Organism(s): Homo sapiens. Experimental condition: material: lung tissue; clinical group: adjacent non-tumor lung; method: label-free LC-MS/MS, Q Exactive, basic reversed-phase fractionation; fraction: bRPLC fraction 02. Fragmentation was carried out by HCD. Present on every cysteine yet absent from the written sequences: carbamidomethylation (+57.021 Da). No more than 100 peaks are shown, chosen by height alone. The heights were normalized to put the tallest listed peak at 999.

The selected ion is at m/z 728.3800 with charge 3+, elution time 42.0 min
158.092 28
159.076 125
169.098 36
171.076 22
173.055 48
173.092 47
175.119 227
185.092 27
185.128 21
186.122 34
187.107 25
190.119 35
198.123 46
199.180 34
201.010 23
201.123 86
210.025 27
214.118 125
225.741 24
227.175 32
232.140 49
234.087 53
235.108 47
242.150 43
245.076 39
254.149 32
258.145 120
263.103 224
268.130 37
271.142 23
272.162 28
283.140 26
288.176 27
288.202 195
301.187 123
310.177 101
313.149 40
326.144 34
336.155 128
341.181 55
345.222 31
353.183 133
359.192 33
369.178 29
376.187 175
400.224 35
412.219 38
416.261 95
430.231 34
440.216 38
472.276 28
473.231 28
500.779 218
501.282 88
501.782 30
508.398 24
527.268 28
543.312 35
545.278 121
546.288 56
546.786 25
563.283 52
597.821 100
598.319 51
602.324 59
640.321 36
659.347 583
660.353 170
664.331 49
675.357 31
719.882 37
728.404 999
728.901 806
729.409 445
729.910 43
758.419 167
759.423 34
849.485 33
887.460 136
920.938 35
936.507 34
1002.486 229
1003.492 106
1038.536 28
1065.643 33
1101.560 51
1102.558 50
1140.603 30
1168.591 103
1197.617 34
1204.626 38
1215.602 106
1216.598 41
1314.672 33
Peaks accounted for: 175.119 y1, 232.140 y2, 345.222 y3, 416.261 y4, 602.324 y6, 659.347 y7, 758.419 y8, 887.460 y9, 1002.486 y10, 1101.560 y11, 1215.602 y12, 1314.672 y13, 158.092 y1-NH3, 185.128 a2, 214.118 int. VGG, 242.150 int. ALG, 254.149 int. VTA-H2O, 272.162 int. VTA, 660.353 y7 isotope, 759.423 y8 isotope, 1003.492 y10 isotope, 1102.558 y11 isotope, 1216.598 y12 isotope
Best candidate: [Acetyl]-AVTALWGKVNVDEVGGEALGR
ID confidence: very likely
Also possible: nothing close
Modified residues: acetylation on the N-terminus; Molecular formula: C96H155N27O31; Monoisotopic mass: 2182.1382 Da; Precursor mass error: -9.2 ppm; Matched intensity: 28%; Backbone bonds with an ion: 12 of 20; Protein: Hemoglobin subunit beta (HBB, P68871); Residues: 11-31; Order not shown by the fragments: A1-K8, G16-E17